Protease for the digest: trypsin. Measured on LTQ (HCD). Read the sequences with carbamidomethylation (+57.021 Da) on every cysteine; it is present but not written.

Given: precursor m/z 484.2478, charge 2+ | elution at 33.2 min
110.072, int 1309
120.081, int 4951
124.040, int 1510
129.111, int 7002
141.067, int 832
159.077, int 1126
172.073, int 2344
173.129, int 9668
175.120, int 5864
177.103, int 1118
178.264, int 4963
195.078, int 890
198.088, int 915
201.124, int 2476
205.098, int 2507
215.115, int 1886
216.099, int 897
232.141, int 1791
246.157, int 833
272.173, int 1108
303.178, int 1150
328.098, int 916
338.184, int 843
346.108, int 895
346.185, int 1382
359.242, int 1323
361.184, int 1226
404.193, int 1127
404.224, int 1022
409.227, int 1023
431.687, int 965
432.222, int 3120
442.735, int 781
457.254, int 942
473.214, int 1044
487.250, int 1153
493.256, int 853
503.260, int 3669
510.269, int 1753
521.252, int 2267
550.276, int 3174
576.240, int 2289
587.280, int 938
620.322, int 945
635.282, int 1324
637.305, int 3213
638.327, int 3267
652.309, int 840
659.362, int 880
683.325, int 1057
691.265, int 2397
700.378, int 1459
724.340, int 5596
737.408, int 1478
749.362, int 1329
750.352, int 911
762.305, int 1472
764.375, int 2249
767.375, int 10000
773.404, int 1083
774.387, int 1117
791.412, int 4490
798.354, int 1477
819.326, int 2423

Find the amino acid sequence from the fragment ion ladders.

The precursor's neutral mass is 966.481 Da, given m/z 484.2478 and charge 2+.

Reading the y ions from the C-terminus, with water plus a proton (19.018) as the start:
y1 175.120: +156.102 = R
y2 338.184: +163.064 = Y
y3 409.227: +71.043 = A
y4 510.269: +101.042 = T
y5 638.327: +128.058 = Q
y6 767.375: +129.048 = E
The last y ion falls 200.11 short of MH+, which corresponds to possibly L/I + S, or T + V (order not shown)

From these steps alone: (200.11 Da)EQTAYR.

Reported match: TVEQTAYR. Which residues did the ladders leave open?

- TV: calculated 200.116, observed 200.11
Its calculated mass is 966.477 Da, and the precursor gives 966.481.

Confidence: high
Annotated peaks: y1 (175.120), y2 (338.184), y3 (409.227), y4 (510.269), y5 (638.327), y6 (767.375), b2 (201.124), y5-H2O (620.322), y6-H2O (749.362), y6-NH3 (750.352), a2 (173.129)